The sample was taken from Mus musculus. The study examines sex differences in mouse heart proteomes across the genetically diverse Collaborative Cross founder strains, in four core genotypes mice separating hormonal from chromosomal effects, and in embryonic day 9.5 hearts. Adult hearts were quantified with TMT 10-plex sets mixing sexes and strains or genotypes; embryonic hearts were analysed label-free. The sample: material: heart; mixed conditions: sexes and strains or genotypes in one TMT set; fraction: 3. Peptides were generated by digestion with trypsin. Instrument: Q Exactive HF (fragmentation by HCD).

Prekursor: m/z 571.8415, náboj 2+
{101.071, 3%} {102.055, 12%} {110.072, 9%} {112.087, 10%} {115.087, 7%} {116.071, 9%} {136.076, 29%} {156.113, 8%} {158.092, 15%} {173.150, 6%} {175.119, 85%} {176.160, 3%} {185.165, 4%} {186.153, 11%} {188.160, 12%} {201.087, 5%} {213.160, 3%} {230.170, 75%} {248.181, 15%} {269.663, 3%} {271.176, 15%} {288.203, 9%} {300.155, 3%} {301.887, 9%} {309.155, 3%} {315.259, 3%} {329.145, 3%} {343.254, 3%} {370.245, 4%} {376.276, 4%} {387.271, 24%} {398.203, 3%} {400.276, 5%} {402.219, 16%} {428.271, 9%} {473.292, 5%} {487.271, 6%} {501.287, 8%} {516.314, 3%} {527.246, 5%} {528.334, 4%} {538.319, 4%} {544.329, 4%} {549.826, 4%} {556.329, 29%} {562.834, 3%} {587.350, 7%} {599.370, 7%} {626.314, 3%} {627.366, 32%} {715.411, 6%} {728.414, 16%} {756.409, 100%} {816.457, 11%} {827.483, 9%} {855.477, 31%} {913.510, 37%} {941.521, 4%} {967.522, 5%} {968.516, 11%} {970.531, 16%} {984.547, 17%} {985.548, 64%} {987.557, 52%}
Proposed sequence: (tmt)-PTQAEVLR
Certainty: almost certain, 99%
Close rivals: nothing close
Protein: Myosin light chain 3 (Myl3, P09542) | Protein's organism: Mus musculus | Precursor neutral mass: 1141.668 Da | Specificity: one end was not made by the enzyme | Stretches of unproven order: none
Interpreted peaks: 101.071 -> imm. Q; 102.055 -> imm. E; 112.087 -> imm. R-NH3; 158.092 -> y1-NH3; 175.119 -> y1; 185.165 -> internal-VL-CO; 201.087 -> internal-AE; 213.160 -> internal-VL; 230.170 -> intact tag; 271.176 -> y2-NH3; 288.203 -> y2; 300.155 -> internal-AEV; 329.145 -> internal-QAE; 370.245 -> y3-NH3; 387.271 -> y3; 400.276 -> a2; 428.271 -> b2; 516.314 -> y4; 528.334 -> a3; 538.319 -> b3-H2O; 556.329 -> b3; 562.834 -> precursor-H2O(2+); 587.350 -> y5; 599.370 -> a4; 627.366 -> b4; 715.411 -> y6; 728.414 -> a5; 756.409 -> b5; 816.457 -> y7; 827.483 -> a6; 855.477 -> b6